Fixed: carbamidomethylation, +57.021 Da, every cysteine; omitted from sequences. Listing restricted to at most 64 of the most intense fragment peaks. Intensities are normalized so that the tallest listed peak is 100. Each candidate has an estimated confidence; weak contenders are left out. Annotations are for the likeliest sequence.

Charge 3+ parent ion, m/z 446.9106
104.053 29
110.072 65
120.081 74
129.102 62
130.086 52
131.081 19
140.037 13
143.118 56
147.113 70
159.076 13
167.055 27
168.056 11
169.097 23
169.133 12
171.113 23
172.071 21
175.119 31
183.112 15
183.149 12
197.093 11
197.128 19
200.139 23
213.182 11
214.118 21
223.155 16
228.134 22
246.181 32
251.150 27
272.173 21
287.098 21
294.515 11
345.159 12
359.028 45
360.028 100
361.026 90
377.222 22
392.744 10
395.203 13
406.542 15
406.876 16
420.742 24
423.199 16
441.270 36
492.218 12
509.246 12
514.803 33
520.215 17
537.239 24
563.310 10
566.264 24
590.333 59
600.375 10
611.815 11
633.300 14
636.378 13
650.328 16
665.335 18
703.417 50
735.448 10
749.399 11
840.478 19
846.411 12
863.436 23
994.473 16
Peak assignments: y1 147.113; imm(H) 110.072; y1-H2O 129.102; y6 590.333; y1-NH3 130.086; y7 703.417; y2 246.181; imm(M) 104.053; y8^2+ 420.742; b9 863.436; IGG internal 228.134; y3 377.222; NGD internal 287.098; b2 214.118; y8 840.478; GDLH internal 423.199; b8-NH3^2+ 395.203; GGVM internal 345.159; b9-NH3 846.411; b2-NH3 197.093; y12-NH3^2+ 611.815; b7 749.399; y11^2+ 563.310
Likeliest peptide: VNGDLHIGGVMVK (99%)
Formula: C58H99N17O17S; Calculated mass: 1337.7126 Da; Explained intensity: 40%; Bonds covered: 8 of 12; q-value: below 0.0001; Species: Dreissena polymorpha; Neutral mass: 1337.710 Da; Order taken from the database: V1-N2, G3-L5

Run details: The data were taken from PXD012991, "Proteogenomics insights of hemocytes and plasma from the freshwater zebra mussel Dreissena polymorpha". The sample comes from Dreissena polymorpha. Cleavage enzyme: trypsin. Recorded on Q Exactive.